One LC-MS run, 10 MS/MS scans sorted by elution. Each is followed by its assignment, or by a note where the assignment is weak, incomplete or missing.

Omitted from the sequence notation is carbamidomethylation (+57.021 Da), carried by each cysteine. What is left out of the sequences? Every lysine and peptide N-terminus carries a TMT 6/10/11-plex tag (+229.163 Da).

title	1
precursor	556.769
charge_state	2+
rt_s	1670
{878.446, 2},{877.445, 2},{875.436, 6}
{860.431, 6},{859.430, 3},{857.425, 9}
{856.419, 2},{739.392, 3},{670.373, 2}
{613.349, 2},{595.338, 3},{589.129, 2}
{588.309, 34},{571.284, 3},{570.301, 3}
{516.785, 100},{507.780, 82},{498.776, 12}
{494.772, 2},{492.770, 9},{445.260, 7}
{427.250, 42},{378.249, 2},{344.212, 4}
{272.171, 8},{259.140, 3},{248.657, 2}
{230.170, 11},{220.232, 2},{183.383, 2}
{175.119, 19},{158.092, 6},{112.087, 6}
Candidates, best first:
- GGT[Phospho]PAGSTR (highly likely)
PTMs: phosphorylation on T3; Explained intensity: 54%
Annotation:
y1: 175.119
y6: 588.309
b2: 344.212
y1-NH3: 158.092
y2-NH3: 259.140
y6-H2O: 570.301
y6-NH3: 571.284
b3-H3PO4: 427.250
b5-H3PO4: 595.338
b7-H3PO4: 739.392
precursor-H3PO4++: 507.780
imm(R-NH3): 112.087
cleaved tag: 230.170

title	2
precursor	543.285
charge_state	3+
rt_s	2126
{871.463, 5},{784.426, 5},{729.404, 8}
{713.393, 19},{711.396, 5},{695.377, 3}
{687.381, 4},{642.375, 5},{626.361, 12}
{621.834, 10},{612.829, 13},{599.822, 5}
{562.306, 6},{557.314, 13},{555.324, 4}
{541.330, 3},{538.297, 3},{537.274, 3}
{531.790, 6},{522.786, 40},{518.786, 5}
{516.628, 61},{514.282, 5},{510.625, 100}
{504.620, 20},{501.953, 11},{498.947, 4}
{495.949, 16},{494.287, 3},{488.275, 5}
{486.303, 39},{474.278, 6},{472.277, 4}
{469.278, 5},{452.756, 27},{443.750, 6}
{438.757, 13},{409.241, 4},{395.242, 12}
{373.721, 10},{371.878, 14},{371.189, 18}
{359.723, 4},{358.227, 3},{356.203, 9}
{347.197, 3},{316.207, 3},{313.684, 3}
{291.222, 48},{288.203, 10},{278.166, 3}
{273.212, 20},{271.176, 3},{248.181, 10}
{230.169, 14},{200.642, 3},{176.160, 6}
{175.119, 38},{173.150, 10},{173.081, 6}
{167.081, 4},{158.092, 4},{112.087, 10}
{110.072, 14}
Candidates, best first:
- RTATSASAS[Phospho]PTLR (almost certain)
PTMs: phosphorylation on S9; Explained intensity: 50%
Annotation:
y1: 175.119
y2: 288.203
y4: 486.303
b5++: 373.721
b6++: 409.241
b7++: 452.756
b8++: 488.275
y1-NH3: 158.092
y2-NH3: 271.176
y4-NH3: 469.278
y5-H3PO4: 555.324
y5-H3PO4++: 278.166
y6-H3PO4: 626.361
y6-H3PO4++: 313.684
y7-H3PO4: 713.393
y8-H3PO4: 784.426
y9-H3PO4: 871.463
b3-NH3: 541.330
b4-NH3: 642.375
b5-NH3: 729.404
b7-H2O++: 443.750
b9-H3PO4++: 522.786
b11-H3PO4++: 621.834
precursor-H3PO4+++: 510.625
imm(R-NH3): 112.087
cleaved tag: 230.169

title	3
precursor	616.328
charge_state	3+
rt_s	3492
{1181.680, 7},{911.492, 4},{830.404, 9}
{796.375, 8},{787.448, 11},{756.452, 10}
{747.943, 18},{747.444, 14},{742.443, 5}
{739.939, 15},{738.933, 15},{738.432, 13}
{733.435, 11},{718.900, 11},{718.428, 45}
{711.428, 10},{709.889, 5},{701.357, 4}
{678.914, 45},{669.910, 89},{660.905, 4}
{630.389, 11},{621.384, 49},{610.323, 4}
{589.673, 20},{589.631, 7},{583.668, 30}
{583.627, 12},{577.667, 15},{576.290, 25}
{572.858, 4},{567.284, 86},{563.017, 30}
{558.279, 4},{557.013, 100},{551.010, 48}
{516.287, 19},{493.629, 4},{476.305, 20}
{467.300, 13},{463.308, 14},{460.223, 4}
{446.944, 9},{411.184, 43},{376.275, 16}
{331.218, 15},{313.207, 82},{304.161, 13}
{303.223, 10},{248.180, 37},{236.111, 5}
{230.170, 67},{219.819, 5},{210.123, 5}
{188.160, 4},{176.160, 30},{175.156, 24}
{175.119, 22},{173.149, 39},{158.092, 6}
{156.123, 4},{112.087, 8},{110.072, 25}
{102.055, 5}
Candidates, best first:
- T[Phospho]PPKS[Phospho]PSASK (almost certain)
PTMs: phosphorylation on T1 and phosphorylation on S5; Explained intensity: 27%
Annotation:
y1: 376.275
y2: 463.308
y5: 718.428
y9++: 718.900
b1: 411.184
y6-H3PO4: 787.448
y7-H3PO4++: 572.858
y9-H3PO4++: 669.910
y9-H2O++: 709.889
b5-H3PO4++: 516.287
precursor-H3PO4+++: 583.668
precursor-H2O+++: 610.323
cleaved tag: 230.170

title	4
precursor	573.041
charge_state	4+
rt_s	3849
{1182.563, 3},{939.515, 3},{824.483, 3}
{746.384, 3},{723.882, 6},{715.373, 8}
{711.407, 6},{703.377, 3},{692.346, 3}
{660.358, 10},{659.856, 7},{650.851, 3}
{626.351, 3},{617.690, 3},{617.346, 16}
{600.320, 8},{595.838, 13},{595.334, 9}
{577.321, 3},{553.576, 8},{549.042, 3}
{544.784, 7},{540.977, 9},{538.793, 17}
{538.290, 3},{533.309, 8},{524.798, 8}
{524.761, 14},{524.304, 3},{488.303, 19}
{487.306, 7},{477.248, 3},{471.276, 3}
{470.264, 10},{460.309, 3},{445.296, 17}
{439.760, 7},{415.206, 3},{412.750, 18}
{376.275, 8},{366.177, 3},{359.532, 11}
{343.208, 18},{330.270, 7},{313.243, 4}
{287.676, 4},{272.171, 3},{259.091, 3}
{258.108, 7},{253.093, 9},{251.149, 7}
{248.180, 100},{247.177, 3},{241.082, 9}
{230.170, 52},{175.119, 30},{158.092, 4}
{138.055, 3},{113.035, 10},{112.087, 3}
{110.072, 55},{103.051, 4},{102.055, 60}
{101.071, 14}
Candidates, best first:
- GAM[Oxidation]VATY[Phospho]FALNRTPQAPR (about even)
- GAM[Oxidation]VAT[Phospho]YFALNRTPQAPR (less likely)
Localization is not certain.
Annotation for the first candidate:
y1: 175.119
y2: 272.171
y3: 343.208
y8: 939.515
y8++: 470.264
y1-NH3: 158.092
imm(Q): 101.071
imm(R-NH3): 112.087
cleaved tag: 230.170

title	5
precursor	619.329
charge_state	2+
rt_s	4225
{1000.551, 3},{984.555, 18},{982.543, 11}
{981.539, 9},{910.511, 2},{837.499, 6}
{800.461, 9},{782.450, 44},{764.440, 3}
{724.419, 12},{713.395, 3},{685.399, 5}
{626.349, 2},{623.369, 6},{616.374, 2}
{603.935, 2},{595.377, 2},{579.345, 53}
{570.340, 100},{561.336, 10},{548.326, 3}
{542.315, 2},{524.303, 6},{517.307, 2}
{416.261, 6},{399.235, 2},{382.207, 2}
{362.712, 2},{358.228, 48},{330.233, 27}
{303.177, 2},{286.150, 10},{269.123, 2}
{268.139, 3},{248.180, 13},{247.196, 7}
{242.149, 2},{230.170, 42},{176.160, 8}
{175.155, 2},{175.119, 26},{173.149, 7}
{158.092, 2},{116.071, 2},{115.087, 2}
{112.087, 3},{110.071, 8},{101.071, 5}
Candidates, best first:
- QPS[Phospho]VTLQR (almost certain)
PTMs: phosphorylation on S3; Explained intensity: 65%
Annotation:
y1: 175.119
y2: 303.177
y3: 416.261
y4: 517.307
y5: 616.374
b1: 358.228
y1-NH3: 158.092
y2-NH3: 286.150
y3-NH3: 399.235
y6-H3PO4: 685.399
y7-H3PO4: 782.450
b3-H3PO4: 524.303
b4-H3PO4: 623.369
b5-H3PO4: 724.419
b6-H3PO4: 837.499
a1: 330.233
precursor-H3PO4++: 570.340
LQ internal: 242.149
imm(Q): 101.071
imm(R-NH3): 112.087
cleaved tag: 230.170

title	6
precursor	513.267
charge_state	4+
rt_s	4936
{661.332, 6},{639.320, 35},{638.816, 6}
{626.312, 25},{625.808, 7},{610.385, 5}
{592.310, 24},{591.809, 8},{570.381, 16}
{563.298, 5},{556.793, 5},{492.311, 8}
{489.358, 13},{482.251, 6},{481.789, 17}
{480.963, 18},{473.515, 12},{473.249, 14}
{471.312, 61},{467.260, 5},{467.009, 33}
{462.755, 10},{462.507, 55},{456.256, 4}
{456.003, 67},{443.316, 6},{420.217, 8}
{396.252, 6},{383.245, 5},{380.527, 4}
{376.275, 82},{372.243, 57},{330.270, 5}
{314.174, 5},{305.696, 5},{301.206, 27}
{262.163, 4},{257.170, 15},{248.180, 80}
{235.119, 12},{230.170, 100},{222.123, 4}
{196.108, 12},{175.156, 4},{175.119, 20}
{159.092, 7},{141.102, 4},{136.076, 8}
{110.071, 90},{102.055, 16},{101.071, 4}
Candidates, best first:
- AAPCGS[Phospho]ELPANSPLK (about even)
- AAPCGSELPANS[Phospho]PLK (about even)
Localization is not certain.
Annotation for the first candidate:
y1: 376.275
y2: 489.358
b1: 301.206
b2: 372.243
imm(E): 102.055
cleaved tag: 230.170

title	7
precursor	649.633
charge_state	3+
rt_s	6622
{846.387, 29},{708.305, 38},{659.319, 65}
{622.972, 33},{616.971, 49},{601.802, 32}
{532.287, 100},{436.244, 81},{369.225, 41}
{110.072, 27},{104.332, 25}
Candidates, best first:
- ARPTTDS[Phospho]FDDYPPR (more likely than not)
Annotation:
y3: 369.225
y4: 532.287
b6++: 436.244
b10++: 708.305
b9-H3PO4++: 601.802
b10-H3PO4++: 659.319
precursor-H3PO4+++: 616.971

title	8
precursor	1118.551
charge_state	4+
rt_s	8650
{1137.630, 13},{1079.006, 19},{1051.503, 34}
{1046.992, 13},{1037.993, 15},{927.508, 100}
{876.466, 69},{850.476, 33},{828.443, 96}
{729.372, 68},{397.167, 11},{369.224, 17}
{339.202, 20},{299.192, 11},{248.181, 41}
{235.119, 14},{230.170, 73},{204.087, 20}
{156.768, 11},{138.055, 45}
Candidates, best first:
- QENGAVVPLQAGDGEEGPAPQPHS[Phospho]PPSTKT[Phospho]PPANGAPPR (less likely)
- QENGAVVPLQAGDGEEGPAPQPHS[Phospho]PPS[Phospho]TKTPPANGAPPR (less likely)
- QENGAVVPLQAGDGEEGPAPQPHS[Phospho]PPST[Phospho]KTPPANGAPPR (less likely)
- QENGAVVPLQAGDGEEGPAPQPHSPPS[Phospho]TKT[Phospho]PPANGAPPR (less likely)
Localization is not certain.
Annotation for the first candidate:
y3: 369.224
y9: 876.466
b5: 729.372
b6: 828.443
b7: 927.508
PH internal: 235.119
PLQ internal: 339.202
cleaved tag: 230.170

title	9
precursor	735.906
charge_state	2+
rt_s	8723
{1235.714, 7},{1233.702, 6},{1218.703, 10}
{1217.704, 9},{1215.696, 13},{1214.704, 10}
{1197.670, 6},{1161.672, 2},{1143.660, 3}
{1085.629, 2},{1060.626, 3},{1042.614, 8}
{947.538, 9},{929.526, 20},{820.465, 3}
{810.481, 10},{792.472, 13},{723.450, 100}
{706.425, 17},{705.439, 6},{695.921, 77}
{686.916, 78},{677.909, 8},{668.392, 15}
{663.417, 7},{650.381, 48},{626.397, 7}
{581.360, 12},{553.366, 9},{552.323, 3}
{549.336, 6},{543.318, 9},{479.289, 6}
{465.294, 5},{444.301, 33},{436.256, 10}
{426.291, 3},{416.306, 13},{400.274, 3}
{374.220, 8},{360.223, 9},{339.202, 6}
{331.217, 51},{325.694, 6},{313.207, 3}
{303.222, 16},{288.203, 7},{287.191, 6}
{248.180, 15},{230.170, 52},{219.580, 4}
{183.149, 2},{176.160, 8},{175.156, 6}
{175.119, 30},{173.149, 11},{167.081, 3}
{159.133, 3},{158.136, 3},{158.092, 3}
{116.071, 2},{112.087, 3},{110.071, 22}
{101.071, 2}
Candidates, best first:
- TLHS[Phospho]PPLQLR (almost certain)
PTMs: phosphorylation on S4; Explained intensity: 67%
Annotation:
y1: 175.119
y2: 288.203
y5: 626.397
y6: 723.450
b1: 331.217
b2: 444.301
b3: 581.360
y1-NH3: 158.092
y6-NH3: 706.425
y7-H3PO4: 792.472
y8-H3PO4: 929.526
y9-H3PO4: 1042.614
b2-H2O: 426.291
b4-H3PO4: 650.381
b5-H3PO4++: 374.220
b7-H3PO4++: 479.289
b8-H3PO4: 1085.629
b8-H3PO4++: 543.318
a1: 303.222
a2: 416.306
a3: 553.366
precursor-H3PO4++: 686.916
PLQ internal: 339.202
PPLQ internal: 436.256
PPLQL internal: 549.336
imm(Q): 101.071
imm(H): 110.071
imm(R-NH3): 112.087
cleaved tag: 230.170

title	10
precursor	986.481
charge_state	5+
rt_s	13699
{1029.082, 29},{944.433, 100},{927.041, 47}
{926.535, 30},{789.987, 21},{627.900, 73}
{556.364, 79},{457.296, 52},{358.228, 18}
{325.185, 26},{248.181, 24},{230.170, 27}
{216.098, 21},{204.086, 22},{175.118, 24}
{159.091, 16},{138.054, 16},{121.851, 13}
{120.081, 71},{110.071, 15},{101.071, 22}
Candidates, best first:
- QVVPPFKPNISGEFGLDNFDSQFTNEPVQLT[Phospho]PDDDDIVR (about even)
- QVVPPFKPNISGEFGLDNFDS[Phospho]QFTNEPVQLTPDDDDIVR (less likely)
Localization is not certain.
Annotation for the first candidate:
y1: 175.118
y8: 944.433
b1: 358.228
b2: 457.296
b3: 556.364
b7++: 627.900
b10++: 789.987
b13++: 926.535
SQ internal: 216.098
PNI internal: 325.185
imm(Q): 101.071
imm(F): 120.081
cleaved tag: 230.170
b13++ M+1: 927.041

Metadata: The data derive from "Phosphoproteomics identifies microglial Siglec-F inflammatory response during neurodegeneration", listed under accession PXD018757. Species: Mus musculus. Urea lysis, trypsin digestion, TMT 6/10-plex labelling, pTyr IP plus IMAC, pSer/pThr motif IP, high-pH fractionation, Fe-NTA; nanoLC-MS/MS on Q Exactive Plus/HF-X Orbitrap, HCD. Conditions of this sample: method: TMT labelled, phosphopeptide enrichment, LC-MS/MS. Digestion of the proteins employed trypsin. The technique used to fragment the peptides was HCD.